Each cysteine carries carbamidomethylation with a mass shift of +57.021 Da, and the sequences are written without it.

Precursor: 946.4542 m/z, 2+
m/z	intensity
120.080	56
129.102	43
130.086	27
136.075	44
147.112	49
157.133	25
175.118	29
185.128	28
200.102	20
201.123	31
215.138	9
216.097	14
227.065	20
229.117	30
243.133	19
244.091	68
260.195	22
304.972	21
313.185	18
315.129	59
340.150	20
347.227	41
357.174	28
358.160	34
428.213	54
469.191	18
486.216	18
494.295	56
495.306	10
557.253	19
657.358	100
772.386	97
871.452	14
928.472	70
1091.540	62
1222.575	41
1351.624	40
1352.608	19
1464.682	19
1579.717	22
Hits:
1) IAQDLEMYGVN[+0.9840]YFSIK	99%
Precursor mass error: -7.1 ppm
Bonds covered: 14 of 15
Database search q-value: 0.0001
Protein: Moesin (Msn, P26041)
Location: 194-209
Ions assigned:
120.080	56	F immonium
129.102	43	y1-18
130.086	27	y1-17
136.075	44	Y immonium
147.112	49	y1
157.133	25	a2
175.118	29	?
185.128	28	b2
200.102	20	internal AQ
201.123	31	internal SI
215.138	9	internal LE-28
216.097	14	internal QD-28
227.065	20	?
229.117	30	internal DL
243.133	19	internal LE
244.091	68	internal QD
260.195	22	y2
304.972	21	?
313.185	18	b3
315.129	59	internal AQD
340.150	20	internal DLE-18
347.227	41	y3
357.174	28	internal QDL
358.160	34	internal DLE
428.213	54	b4
469.191	18	?
486.216	18	internal QDLE
494.295	56	y4
495.306	10	?
557.253	19	?
657.358	100	y5
772.386	97	y6
871.452	14	y7
928.472	70	y8
1091.540	62	y9
1222.575	41	y10
1351.624	40	y11
1352.608	19	?
1464.682	19	?
1579.717	22	y13

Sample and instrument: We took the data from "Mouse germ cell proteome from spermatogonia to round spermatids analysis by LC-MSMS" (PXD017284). In terms of species, the sample is from Mus musculus. Sample conditions: material: male germ cells; fraction: fraction 2. Proteins were proteolysed with trypsin. Peptides were fragmented with HCD and the spectra were recorded on Q Exactive HF.